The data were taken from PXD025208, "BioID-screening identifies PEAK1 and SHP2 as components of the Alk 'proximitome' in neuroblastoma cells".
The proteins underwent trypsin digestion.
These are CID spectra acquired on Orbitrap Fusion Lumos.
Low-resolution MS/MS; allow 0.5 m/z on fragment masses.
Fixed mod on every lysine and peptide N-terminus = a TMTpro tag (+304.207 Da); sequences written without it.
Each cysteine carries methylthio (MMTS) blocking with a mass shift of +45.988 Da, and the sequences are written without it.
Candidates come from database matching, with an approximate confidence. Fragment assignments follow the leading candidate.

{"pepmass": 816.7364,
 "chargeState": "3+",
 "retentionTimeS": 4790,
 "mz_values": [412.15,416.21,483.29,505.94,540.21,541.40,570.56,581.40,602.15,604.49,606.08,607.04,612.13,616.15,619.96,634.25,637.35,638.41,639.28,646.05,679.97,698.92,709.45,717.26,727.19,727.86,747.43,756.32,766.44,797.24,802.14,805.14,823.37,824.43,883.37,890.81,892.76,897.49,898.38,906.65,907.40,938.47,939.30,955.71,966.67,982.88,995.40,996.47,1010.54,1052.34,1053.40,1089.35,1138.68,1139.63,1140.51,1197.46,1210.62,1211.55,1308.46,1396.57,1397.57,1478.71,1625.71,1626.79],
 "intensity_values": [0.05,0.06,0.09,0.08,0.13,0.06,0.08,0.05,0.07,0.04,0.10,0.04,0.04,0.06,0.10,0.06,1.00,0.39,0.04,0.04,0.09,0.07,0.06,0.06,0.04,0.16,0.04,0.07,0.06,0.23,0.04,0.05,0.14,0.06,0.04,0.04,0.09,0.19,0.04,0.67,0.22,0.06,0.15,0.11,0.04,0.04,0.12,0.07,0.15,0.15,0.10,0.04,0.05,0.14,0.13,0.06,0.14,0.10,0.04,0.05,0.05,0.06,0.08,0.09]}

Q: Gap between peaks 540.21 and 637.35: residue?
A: Peak-to-peak difference 97.14; matches proline (P), residue mass 97.05.

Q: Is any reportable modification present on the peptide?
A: No reportable modification.

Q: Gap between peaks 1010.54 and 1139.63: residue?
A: Spacing 129.09 -> glutamate (E), residue mass 129.04.

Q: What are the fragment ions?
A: y5 (483.29) | y6 +G (540.21) | y7 +P (637.35) | y8 +W (823.37) | y8++ (412.15) | y9 +D (938.47) | y10 +G (995.40) | y11 +G (1052.34) | y13++ +GE (619.96) | b2 +YL (581.40) | b3 +Q (709.45) | b4 +G (766.44) | b5 +M (897.49) | b6 +L (1010.54) | b6++ (505.94) | b7 +E (1139.63) | b7++ (570.56) | b8 +A (1210.62) | b8++ (606.08) | b10 +GE (1396.57) | b10++ (698.92) | b11++ +G (727.86) | b13 +GD (1625.71) | b14++ +W (906.65) | y6 13C (541.40) | y7 13C (638.41) | y8 13C (824.43) | b5 13C (898.38) | y10 13C (996.47) | y11 13C (1053.40) | b7 13C (1140.51) | b8 13C (1211.55) | b10 13C (1397.57) | b13 13C (1626.79)

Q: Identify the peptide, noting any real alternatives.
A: YLQGMLEAGEGGDWPGPGGPR (prob. 0.99)